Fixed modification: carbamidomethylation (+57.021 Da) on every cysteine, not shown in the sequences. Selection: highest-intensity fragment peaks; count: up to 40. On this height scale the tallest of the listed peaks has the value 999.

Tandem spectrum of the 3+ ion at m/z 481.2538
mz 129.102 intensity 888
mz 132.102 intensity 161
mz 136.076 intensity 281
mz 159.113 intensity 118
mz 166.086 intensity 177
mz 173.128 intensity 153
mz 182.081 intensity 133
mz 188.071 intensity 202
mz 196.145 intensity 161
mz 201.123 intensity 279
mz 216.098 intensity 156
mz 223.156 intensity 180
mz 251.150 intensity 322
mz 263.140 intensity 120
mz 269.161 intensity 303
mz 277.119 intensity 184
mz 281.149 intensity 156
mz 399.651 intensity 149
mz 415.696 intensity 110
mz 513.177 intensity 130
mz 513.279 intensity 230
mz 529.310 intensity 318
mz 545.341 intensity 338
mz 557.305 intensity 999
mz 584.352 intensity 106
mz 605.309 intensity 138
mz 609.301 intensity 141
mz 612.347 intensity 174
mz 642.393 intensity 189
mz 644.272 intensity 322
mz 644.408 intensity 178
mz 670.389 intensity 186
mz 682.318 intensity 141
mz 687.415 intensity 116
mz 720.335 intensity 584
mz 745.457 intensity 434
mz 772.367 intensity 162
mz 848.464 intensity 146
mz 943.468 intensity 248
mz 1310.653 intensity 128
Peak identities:
  132.102 y1
  251.150 y2-18
  269.161 y2
  513.177 internal DMEH
  529.310 a5
  557.305 b5
  642.393 a6
  644.272 y5
  670.389 b6
  772.367 y6
  1310.653 b11
Top candidate: LRTGEIKDMEHL - 0.90
Mods: none | Precursor mass error: +0.0 ppm | Matched intensity: 33% | Bond coverage: 5 of 11 | From protein: Histidine kinase/HSP90-like ATPase domain-containing protein (hsp-75, Q2L6Y6) | Taxon: Caenorhabditis elegans | Precursor neutral mass: 1440.740 Da | Residues whose order the peaks leave open: L1-E5, D8-E10

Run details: Organism of origin: Caenorhabditis elegans. Sample conditions: strain: syp-4::ha(ie29); gfp::cosa-1(meIs8); genotype: HA-tagged SYP-4, GFP-tagged COSA-1; material: meiotic nuclei from germline; time: young adult (48 hours after L1); medium: peptone-enriched nematode growth medium with E. coli OP50; treatment: bait: anti-HA antibody (SYP-4::HA); extract: anti-HA immunoprecipitation, in-gel digestion. Protease: chymotrypsin.